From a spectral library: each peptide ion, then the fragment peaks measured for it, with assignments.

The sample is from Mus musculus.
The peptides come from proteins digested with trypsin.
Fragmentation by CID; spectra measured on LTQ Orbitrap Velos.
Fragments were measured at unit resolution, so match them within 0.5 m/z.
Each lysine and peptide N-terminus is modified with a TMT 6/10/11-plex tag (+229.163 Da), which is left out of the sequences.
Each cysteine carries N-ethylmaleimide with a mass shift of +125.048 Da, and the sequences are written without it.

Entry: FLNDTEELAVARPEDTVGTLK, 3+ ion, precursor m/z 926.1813
376.2	114 y1
377.3	118 b1
647.4	136 y4
648.4	84
664.6	59
719.4	387 b4
720.4	171 b4 13C
721.4	60
795.4	230
847.6	619 y6
848.6	480
849.7	193
850.6	298
894.0	105
905.4	84
906.3	149
908.2	230 b14^2
909.1	72
912.0	297
912.8	69
914.8	145 y15^2
920.9	72
949.4	62 b6
950.4	62
957.3	93
958.1	70
962.6	129 y7
963.5	59 y7 13C
965.8	1000 b15^2
966.5	911
967.4	78
1016.9	62
1021.0	70
1029.9	357 y17^2
1030.6	479
1065.8	65 b17^2
1078.5	133 b7
1079.4	199
1088.1	58
1136.2	99
1144.8	330 b19^2
1145.6	116
1188.6	165 y9
1189.6	210
1190.7	68
1191.5	67
1192.8	147
1193.5	62
1201.3	399 b20^2
1202.2	176
1210.3	58
1211.1	85
1212.6	57
1263.6	65
1274.9	262
1275.9	60
1302.3	174
1303.0	64
1303.6	135
1310.5	294
1311.4	588
1312.4	671
1313.3	72
1362.7	57
Probability: 0.99